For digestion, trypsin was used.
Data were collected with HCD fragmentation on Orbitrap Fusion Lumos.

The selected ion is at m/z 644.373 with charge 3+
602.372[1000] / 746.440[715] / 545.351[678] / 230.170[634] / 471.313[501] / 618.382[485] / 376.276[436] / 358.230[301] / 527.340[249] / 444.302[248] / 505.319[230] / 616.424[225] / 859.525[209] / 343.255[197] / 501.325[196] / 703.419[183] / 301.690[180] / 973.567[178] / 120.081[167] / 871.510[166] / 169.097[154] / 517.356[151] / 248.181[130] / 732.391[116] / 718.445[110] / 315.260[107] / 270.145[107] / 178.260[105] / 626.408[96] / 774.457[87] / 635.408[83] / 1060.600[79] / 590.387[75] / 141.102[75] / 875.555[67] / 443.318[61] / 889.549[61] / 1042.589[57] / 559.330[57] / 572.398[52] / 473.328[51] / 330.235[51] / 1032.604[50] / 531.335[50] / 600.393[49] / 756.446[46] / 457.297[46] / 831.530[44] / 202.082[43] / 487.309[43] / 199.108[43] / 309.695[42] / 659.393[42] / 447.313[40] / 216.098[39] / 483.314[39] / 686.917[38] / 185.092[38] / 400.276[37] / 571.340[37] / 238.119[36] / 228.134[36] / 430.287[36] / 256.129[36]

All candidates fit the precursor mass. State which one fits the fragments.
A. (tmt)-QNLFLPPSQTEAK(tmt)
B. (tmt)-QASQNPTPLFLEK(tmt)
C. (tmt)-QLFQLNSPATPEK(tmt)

It's C: (tmt)-QLFQLNSPATPEK(tmt).

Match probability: 0.99
Matched peaks: 376.276 -> y1; 505.319 -> y2; 602.372 -> y3; 301.690 -> y3++; 703.419 -> y4; 774.457 -> y5; 871.510 -> y6; 358.230 -> b1; 471.313 -> b2; 618.382 -> b3; 746.440 -> b4; 859.525 -> b5; 973.567 -> b6; 1060.600 -> b7; 487.309 -> y2-H2O; 756.446 -> y5-H2O; 1042.589 -> b7-H2O; 330.235 -> a1; 443.318 -> a2; 590.387 -> a3; 718.445 -> a4; 831.530 -> a5; 1032.604 -> a7; 141.102 -> internal PA-CO; 169.097 -> internal PA; 185.092 -> internal SP; 199.108 -> internal TP; 202.082 -> internal NS; 228.134 -> internal LN; 238.119 -> internal SPA-H2O; 256.129 -> internal SPA; 270.145 -> internal PAT; 120.081 -> immonium F; 230.170 -> cleaved tag